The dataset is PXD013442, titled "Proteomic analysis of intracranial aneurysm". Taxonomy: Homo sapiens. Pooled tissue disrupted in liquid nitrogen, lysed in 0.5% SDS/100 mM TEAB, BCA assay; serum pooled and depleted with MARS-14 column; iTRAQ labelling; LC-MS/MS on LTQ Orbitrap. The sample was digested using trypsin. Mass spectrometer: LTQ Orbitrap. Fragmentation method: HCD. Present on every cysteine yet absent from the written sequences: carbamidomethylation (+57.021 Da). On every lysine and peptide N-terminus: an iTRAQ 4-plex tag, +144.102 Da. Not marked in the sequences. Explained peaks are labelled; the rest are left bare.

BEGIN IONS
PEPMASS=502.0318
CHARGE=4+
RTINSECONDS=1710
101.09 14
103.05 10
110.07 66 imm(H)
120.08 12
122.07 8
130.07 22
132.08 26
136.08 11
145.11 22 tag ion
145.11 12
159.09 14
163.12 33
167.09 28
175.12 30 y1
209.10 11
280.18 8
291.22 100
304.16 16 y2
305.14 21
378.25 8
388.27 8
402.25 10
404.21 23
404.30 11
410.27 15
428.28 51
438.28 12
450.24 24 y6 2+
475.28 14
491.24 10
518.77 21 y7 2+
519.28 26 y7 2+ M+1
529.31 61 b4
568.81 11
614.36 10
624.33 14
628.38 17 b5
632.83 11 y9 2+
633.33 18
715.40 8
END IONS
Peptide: VLGDVIEVHGKHEER
Conf.: very high, 99%
Also possible: -
PTMs: only the fixed ones | Formula: C82[13C]6H145N25[15N]2O26 | Monoisotopic mass: 2004.0996 Da | Precursor error: -0.8 ppm | Explained intensity: 35% | Backbone bonds with an ion: 7 of 14 | Protein match: Alpha-crystallin B chain (CRYAB, P02511) | Taxon: Homo sapiens | Measured neutral mass: 2004.098 Da | Stretches of unproven order: V1-D4, E7-V8, G10-E13